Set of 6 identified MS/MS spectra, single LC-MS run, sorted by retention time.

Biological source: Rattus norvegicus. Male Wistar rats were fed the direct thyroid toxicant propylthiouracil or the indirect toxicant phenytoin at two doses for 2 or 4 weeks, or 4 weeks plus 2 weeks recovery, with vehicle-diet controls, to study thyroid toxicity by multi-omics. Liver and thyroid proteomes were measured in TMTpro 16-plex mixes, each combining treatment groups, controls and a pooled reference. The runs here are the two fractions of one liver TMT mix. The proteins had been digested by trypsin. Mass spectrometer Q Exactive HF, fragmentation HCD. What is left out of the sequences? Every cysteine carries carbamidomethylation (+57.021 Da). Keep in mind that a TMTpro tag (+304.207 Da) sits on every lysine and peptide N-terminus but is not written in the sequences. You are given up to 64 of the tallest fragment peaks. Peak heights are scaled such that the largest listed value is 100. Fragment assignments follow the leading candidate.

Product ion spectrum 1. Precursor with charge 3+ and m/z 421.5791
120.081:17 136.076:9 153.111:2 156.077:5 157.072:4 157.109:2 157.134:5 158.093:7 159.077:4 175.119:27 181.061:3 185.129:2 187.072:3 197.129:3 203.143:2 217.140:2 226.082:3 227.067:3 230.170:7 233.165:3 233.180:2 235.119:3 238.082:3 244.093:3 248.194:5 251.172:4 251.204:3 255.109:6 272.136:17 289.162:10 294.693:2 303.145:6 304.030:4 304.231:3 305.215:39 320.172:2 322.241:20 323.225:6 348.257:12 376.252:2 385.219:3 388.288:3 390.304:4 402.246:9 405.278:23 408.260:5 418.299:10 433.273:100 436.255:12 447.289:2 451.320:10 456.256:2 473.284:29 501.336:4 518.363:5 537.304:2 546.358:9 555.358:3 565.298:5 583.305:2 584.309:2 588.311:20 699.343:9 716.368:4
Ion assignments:
y1 +R: 175.119
y2 +N: 289.162
y3 +I: 402.246
y4 +A: 473.284
y5 +D: 588.311
y6 +Q: 716.368
b1 +Q: 433.273
b2 +I: 546.358
y1-H2O: 157.109
y1-NH3: 158.093
y2-NH3: 272.136
y3-NH3: 385.219
y4-NH3: 456.256
y6-NH3: 699.343
a1: 405.278
a2: 518.363
AI-CO internal: 157.134
DA-CO internal: 159.077
AI internal: 185.129
DA internal: 187.072
QD internal: 244.093
cleaved tag: 305.215
Proposed sequence: QIQDAINR picked at isotope +1 0.99
Calculated monoisotopic mass: 1260.7111 Da; From protein: ATP synthase peripheral stalk subunit b, mitochondrial (Atp5pb, P19511)

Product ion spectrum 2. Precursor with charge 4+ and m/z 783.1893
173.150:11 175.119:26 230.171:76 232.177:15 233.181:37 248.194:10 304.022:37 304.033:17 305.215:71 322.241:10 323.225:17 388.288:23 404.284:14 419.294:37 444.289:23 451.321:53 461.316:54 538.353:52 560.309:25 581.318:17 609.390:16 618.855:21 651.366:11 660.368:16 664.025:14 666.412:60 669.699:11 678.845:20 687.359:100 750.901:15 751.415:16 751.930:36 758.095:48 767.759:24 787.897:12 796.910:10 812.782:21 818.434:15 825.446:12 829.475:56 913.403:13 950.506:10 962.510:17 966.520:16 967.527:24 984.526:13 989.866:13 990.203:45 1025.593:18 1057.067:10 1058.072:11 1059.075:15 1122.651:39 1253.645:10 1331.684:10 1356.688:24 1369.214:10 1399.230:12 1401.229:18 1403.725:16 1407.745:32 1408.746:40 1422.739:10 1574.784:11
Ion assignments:
y1 +K: 451.321
y2 +S: 538.353
y3 +A: 609.390
y4 +G: 666.412
y5 +Y: 829.475
y7 +PV: 1025.593
y8 +P: 1122.651
b1 +R: 461.316
b7 2+: 581.318
b9 2+ +PD: 687.359
b11 +NS: 1574.784
b11 2+: 787.897
b12 3+ +K: 669.699
b9-NH3: 1356.688
b9-NH3 2+: 678.845
cleaved tag: 305.215
Proposed sequence: RPMGQMRPDNSKPPVYGASK picked at isotope +1 0.99
Calculated monoisotopic mass: 3127.7205 Da; From protein: Fumarylacetoacetase (Fah, P25093)

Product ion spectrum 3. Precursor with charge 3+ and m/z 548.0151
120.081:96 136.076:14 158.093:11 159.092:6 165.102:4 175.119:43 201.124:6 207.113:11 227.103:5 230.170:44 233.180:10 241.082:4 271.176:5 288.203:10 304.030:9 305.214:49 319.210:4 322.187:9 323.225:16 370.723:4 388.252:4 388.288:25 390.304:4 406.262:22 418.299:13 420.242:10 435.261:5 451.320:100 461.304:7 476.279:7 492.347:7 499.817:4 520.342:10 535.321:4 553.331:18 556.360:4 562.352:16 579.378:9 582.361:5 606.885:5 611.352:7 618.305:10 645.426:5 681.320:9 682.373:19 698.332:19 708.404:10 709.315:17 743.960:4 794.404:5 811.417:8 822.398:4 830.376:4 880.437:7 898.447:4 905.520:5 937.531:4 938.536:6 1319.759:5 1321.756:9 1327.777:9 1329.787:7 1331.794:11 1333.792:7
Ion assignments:
y1 +R: 175.119
y2 +I: 288.203
y8: 905.520
b3 2+ +KNF: 499.817
b4 2+ +L: 556.360
b5 2+ +T: 606.885
y1-NH3: 158.093
y2-NH3: 271.176
immonium F: 120.081
cleaved tag: 305.214
Proposed sequence: KNFLTAAIR 0.85
Calculated monoisotopic mass: 1641.0223 Da; From protein: Sterol-4-alpha-carboxylate 3-dehydrogenase, decarboxylating (Nsdhl, Q5PPL3)

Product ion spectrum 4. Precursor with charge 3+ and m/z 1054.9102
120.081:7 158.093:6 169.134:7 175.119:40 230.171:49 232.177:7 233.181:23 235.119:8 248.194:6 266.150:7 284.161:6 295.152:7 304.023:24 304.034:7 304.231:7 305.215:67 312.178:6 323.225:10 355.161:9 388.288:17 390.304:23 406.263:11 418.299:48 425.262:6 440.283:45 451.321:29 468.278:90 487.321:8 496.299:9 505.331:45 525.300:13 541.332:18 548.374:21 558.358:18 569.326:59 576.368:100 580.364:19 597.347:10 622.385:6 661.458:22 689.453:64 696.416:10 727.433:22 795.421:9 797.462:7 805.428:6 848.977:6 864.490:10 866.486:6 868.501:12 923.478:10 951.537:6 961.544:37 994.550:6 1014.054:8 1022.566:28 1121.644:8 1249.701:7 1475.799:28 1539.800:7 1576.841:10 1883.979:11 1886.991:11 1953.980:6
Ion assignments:
y1 +K: 451.321
y2 +E: 580.364
y3 +F: 727.433
y4 +H: 864.490
y5 +P: 961.544
y9 2+: 848.977
b1 +L: 418.299
b2 +S: 505.331
b3 +A: 576.368
b4 +I: 689.453
b2-H2O: 487.321
b3-H2O: 558.358
a1: 390.304
a3: 548.374
a4: 661.458
PVS-H2O internal: 266.150
PVS internal: 284.161
immonium F: 120.081
cleaved tag: 305.215
Proposed sequence: LSAIPVSAFCDSESKPHFEK picked at isotope +1 0.99
Calculated monoisotopic mass: 3160.7049 Da

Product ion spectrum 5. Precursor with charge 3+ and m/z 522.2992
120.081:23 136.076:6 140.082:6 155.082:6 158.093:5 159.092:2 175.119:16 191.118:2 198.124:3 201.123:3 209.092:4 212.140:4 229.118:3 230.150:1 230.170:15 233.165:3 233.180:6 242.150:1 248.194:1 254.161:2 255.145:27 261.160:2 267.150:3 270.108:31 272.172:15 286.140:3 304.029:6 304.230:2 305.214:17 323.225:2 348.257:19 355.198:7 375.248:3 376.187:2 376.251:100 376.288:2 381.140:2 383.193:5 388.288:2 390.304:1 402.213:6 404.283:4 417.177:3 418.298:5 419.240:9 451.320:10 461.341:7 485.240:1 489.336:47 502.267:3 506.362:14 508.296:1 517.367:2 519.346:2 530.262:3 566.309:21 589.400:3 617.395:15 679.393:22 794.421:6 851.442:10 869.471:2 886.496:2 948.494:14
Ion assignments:
y1 +R: 175.119
y2 +P: 272.172
y3 +F: 419.240
y4 +F: 566.309
y5 +I: 679.393
y6 +D: 794.421
y7 +G: 851.442
y8 +P: 948.494
b1 +A: 376.251
b2 +L: 489.336
b3 +Q: 617.395
b6 +PGD: 886.496
y1-NH3: 158.093
y2-H2O: 254.161
y2-NH3: 255.145
y3-NH3: 402.213
y9-NH3 2+: 530.262
b6-NH3: 869.471
a1: 348.257
a2: 461.341
a3: 589.400
PG internal: 155.082
DI-CO internal: 201.123
DI internal: 229.118
IF-CO internal: 233.165
LQ internal: 242.150
IF internal: 261.160
PGD internal: 270.108
GDI internal: 286.140
DIF internal: 376.187
PGDI internal: 383.193
immonium F: 120.081
cleaved tag: 305.214
Proposed sequence: ALQPGDIFFPR 0.99
Calculated monoisotopic mass: 1563.8734 Da; From protein: 3-alpha-hydroxysteroid dehydrogenase (Akr1c9, P23457); Peptide ends: one end was not made by the enzyme

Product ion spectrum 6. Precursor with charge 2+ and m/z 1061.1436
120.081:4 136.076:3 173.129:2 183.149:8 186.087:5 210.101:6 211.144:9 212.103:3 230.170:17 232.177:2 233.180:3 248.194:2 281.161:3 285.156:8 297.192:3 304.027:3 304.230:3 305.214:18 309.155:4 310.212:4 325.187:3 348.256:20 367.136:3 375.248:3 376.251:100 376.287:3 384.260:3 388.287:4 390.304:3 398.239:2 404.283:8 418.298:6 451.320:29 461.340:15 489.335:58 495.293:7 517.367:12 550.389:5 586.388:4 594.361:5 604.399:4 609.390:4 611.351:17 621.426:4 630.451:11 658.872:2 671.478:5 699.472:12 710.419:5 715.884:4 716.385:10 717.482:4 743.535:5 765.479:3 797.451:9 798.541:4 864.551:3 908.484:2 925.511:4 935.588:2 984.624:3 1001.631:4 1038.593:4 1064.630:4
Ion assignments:
y1 +K: 451.320
y2 +C: 611.351
y3 +V: 710.419
y4 +S: 797.451
y5 +Q: 925.511
y6 +L: 1038.593
b1 +A: 376.251
b2 +I: 489.335
b3 +P: 586.388
b4 +I: 699.472
b5 +V: 798.541
y5-NH3: 908.484
a1: 348.256
a2: 461.340
a4: 671.478
IP-CO internal: 183.149
GQ internal: 186.087
IP internal: 211.144
VGQ internal: 285.156
PIV internal: 310.212
IVGQ internal: 398.239
PIVGQ internal: 495.293
PIVGQV internal: 594.361
cleaved tag: 305.214
Proposed sequence: AIPIVGQVLQSVCK picked at isotope +1 0.99
Calculated monoisotopic mass: 2119.2684 Da; From protein: Microsomal triglyceride transfer protein large subunit (Mttp, D4A1W8)